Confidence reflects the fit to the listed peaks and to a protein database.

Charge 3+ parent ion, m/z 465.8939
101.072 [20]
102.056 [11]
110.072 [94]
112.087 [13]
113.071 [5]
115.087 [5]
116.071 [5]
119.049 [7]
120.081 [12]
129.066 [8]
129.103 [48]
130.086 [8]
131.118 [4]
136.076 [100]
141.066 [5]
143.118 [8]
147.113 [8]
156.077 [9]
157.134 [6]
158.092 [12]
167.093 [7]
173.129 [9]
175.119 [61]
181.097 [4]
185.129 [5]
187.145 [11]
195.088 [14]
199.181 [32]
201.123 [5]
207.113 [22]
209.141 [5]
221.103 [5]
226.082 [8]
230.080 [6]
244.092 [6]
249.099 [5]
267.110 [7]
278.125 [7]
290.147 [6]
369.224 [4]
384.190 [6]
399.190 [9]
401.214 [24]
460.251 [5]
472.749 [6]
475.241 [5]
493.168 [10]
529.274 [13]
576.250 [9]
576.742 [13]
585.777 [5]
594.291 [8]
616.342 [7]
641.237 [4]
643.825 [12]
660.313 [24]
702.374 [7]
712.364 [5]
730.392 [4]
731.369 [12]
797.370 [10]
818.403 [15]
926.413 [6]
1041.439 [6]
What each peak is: 101.072: Q immonium; 102.056: E immonium; 110.072: H immonium; 112.087: R-NH3 immonium; 158.092: y1-NH3; 175.119: y1; 199.181: a2; 384.190: y3-NH3; 399.190: y6^2; 401.214: y3; 529.274: y4; 576.250: y9-H2O^2; 576.742: y9-NH3^2; 660.313: y5; 797.370: y6; 926.413: y7; 1041.439: y8
Top candidate: IIQDEHMQPER, probability 99%
Modified residues: none | Molecular formula: C58H94N18O20S | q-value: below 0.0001 | Species: Bordetella bronchiseptica | Measured neutral mass: 1394.660 Da

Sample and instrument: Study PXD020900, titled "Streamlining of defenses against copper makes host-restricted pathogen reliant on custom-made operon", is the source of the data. The biological material was derived from Bordetella bronchiseptica. The study examines how Bordetella species cope with copper excess. Bacteria grown in Stainer-Scholte medium with or without 2 mM CuSO4 were analysed by shotgun proteomics of soluble and insoluble fractions to find copper-induced proteins. Sample details: material: cells; medium: Stainer-Scholte medium. The digesting enzyme was trypsin. The mass spectrometer was Q Exactive.